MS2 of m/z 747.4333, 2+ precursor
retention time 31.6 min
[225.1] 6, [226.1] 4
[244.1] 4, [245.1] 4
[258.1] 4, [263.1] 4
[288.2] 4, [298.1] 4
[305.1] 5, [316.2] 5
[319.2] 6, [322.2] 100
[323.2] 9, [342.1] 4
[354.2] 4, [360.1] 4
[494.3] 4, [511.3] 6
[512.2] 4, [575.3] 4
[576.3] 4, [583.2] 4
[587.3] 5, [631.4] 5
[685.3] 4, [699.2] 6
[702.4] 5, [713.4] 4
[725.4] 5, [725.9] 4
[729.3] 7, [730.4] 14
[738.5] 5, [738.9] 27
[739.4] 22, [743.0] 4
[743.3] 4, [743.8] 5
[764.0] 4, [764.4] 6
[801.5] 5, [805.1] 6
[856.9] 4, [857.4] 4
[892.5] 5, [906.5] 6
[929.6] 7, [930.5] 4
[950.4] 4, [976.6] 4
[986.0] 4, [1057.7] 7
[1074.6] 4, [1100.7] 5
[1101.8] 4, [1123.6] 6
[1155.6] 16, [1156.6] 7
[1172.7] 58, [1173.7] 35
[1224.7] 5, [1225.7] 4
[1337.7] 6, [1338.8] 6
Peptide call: RLTFLVAQKDFR (confidence 99%)
Chemical formula: C69H112N20O17
Theoretical neutral mass: 1492.8514 Da
Matched intensity: 58%
Bond coverage: 10 of 11
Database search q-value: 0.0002
From protein: Acetyl-CoA carboxylase 1 (ACACA, Q13085)
Position in protein: 1326-1337
Protein's organism: Homo sapiens
Fragment annotation: 305.1 [y_2-17], 322.2 [y_2], 354.2 [b_3-17], 631.4 [b_5], 702.4 [a_6], 713.4 [b_6-17], 730.4 [b_6], 738.5 [parent-18^2], 764.4 [y_6], 801.5 [b_7], 929.6 [b_8], 930.5 [b_8 13C], 976.6 [y_8], 1057.7 [b_9], 1123.6 [y_9], 1155.6 [b_10-17], 1156.6 [b_10-17 13C], 1172.7 [b_10], 1173.7 [b_10 13C], 1224.7 [y_10], 1225.7 [y_10 13C], 1337.7 [y_11], 1338.8 [y_11 13C]

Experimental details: In terms of species, the sample is from Homo sapiens. Proximity labeling with split TurboID in HEK293A cells co-transfected with NTD-RRP1B and CTD-PP1g, labeled with biotin for 4 h, to identify proteins near the RRP1B–PP1γ complex. Biotinylated proteins were affinity-purified and either digested on-bead or separated by SDS-PAGE. Experimental condition: strain: HEK293A; material: cells; genotype: co-transfected NTD-RRP1B and CTD-PP1g split TurboID; treatment: biotin labeling; time: 4 h biotin labeling; extract: streptavidin affinity purification, on-bead digestion. The protease used was trypsin. MS2 spectra: HCD, acquired on LTQ Orbitrap. Fragments were measured at unit resolution, so match them within 0.5 m/z.